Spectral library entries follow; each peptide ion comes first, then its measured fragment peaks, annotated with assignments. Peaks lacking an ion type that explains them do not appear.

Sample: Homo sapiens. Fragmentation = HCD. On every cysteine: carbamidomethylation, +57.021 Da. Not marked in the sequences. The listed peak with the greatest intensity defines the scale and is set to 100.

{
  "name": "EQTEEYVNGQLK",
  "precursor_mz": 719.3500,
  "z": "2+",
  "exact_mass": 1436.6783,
  "data": {"129.102": [6, "y(1)-H2O"], "130.086": [7, "y(1)-NH3"], "147.113": [12, "y(1)"], "213.087": [21, "internal TE-H2O"], "231.098": [28, "internal TE"], "240.098": [46, "b(2)-H2O"], "241.081": [10, "b(2)-NH3"], "258.109": [12, "b(2)"], "259.092": [6, "internal EE"], "260.197": [10, "y(2)"], "341.145": [39, "b(3)-H2O"], "342.131": [9, "b(3)-NH3"], "360.141": [29, "internal TEE"], "445.279": [32, "y(4)"], "470.189": [12, "b(4)-H2O"], "542.292": [7, "y(5)-NH3"], "559.319": [100, "y(5)"], "599.233": [32, "b(5)-H2O"], "658.390": [76, "y(6)"], "762.298": [8, "b(6)-H2O"], "821.453": [78, "y(7)"], "950.485": [39, "y(8)"], "1079.542": [10, "y(9)"], "1180.583": [29, "y(10)"], "1181.590": [31, "y(10) 13C"]}
}
Confidence in the match: 99%

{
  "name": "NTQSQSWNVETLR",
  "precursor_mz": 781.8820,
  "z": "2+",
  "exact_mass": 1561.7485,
  "data": {"101.071": [100, "immonium Q"], "158.092": [13, "y(1)-NH3"], "175.119": [55, "y(1)"], "188.103": [41, "a(2)"], "198.087": [50, "b(2)-H2O"], "216.097": [50, "b(2)"], "230.114": [20, "internal TQ"], "327.131": [15, "b(3)-NH3"], "389.247": [21, "y(3)"], "518.294": [46, "y(4)"], "731.398": [56, "y(6)"], "917.490": [39, "y(7)"], "1004.506": [89, "y(8)"], "1132.569": [56, "y(9)"], "1219.613": [91, "y(10)"]}
}
Confidence in the match: 99%

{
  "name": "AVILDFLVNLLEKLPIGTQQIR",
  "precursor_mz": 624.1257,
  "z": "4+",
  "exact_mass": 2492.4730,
  "data": {"171.113": [24, "b(2)"], "175.120": [8, "y(1)"], "199.180": [17, "internal IL-CO"], "200.139": [8, "internal NL-CO"], "227.175": [8, "internal IL"], "228.133": [7, "internal NL"], "240.134": [13, "internal EK-H2O"], "258.145": [6, "internal EK"], "263.102": [7, "internal DF"], "284.196": [13, "b(3)"], "342.200": [10, "internal ILD"], "371.228": [10, "internal LEK"], "376.187": [17, "internal LDF"], "456.767": [11, "y(8)²⁺"], "484.312": [12, "internal LLEK"], "489.270": [7, "internal ILDF"], "544.321": [13, "y(4)"], "641.878": [7, "y(11)²⁺"], "645.365": [8, "y(5)"], "659.376": [16, "b(6)"], "698.419": [8, "y(12)²⁺"], "702.387": [46, "y(6)"], "772.457": [9, "b(7)"], "811.978": [13, "y(14)²⁺"], "815.470": [14, "y(7)"], "861.521": [6, "y(15)²⁺"], "894.513": [19, "y(8)-H2O"], "912.524": [100, "y(8)"], "1025.610": [18, "y(9)"], "1153.696": [7, "y(10)"], "1282.742": [6, "y(11)"]}
}
Confidence in the match: 99%

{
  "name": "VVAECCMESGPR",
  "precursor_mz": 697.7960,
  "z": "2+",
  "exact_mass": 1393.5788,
  "data": {"133.043": [8, "immonium C(cam)"], "171.149": [56, "a(2)"], "173.092": [7, "internal AE-CO"], "175.119": [4, "y(1)"], "199.144": [35, "b(2)"], "201.087": [9, "internal AE"], "270.181": [11, "b(3)"], "329.193": [8, "y(3)"], "416.225": [17, "y(4)"], "498.687": [6, "y(8)²⁺"], "545.268": [14, "y(5)"], "676.307": [19, "y(6)"], "836.337": [26, "y(7)"], "996.368": [40, "y(8)"], "1107.404": [6, "y(9)-H2O"], "1125.410": [35, "y(9)"], "1196.447": [100, "y(10)"], "1295.517": [6, "y(11)"]}
}
Confidence in the match: 99%

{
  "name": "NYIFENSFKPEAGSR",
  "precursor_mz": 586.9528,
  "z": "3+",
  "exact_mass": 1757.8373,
  "data": {"136.076": [66, "immonium Y"], "175.119": [16, "y(1)"], "233.164": [21, "internal IF-CO"], "250.118": [88, "a(2)"], "261.159": [11, "internal IF"], "277.118": [11, "internal FE"], "278.113": [25, "b(2)"], "390.207": [16, "y(4)"], "391.200": [14, "b(3)"], "546.775": [19, "y(10)²⁺"], "611.295": [22, "y(11)²⁺"], "616.304": [100, "y(6)"], "684.829": [59, "y(12)²⁺"], "741.371": [29, "y(13)²⁺"], "744.399": [24, "y(7)"], "891.467": [16, "y(8)"], "978.497": [13, "y(9)"], "1092.542": [14, "y(10)"]}
}
Confidence in the match: 99%